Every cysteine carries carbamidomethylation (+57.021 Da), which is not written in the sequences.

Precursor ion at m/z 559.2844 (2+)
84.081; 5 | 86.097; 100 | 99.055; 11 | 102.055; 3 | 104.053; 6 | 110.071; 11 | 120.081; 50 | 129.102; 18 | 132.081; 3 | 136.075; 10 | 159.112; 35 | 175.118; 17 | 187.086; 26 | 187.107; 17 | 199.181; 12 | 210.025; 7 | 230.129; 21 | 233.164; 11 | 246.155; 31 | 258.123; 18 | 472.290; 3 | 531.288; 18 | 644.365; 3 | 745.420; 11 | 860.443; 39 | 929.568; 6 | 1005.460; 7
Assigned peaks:
ion	m/z
y1	175.118
y2	246.155
y5	531.288
y6	644.365
y7	745.420
y8	860.443
b2	258.123
a2	230.129
immonium L/I	86.097
immonium E	102.055
Candidate peptides:
* AWDTLVGEAR - 0.85
* AWDTLVADAR - 0.05
More than one sequence is compatible with the scan.
Modifications: none
Molecular formula: C49H76N14O16
Calculated monoisotopic mass: 1116.5564 Da
Precursor error: -1.9 ppm
Neutral mass: 1116.554 Da
Order not fixed by the main ion series: A1-W2, V6-E8

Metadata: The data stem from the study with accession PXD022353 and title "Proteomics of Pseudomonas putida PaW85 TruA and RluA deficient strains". Species: Pseudomonas putida KT2440. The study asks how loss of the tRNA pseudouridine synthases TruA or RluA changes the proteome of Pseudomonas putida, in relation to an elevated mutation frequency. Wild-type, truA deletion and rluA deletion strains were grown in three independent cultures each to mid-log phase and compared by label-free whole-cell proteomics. Sample conditions: strain: PaW85 (KT2440 isogenic); material: whole cells; genotype: rluA deletion; medium: M9 glucose + casamino acids; time: mid-log phase. The protein sample was treated with trypsin for digestion. The instrument was LTQ Orbitrap XL.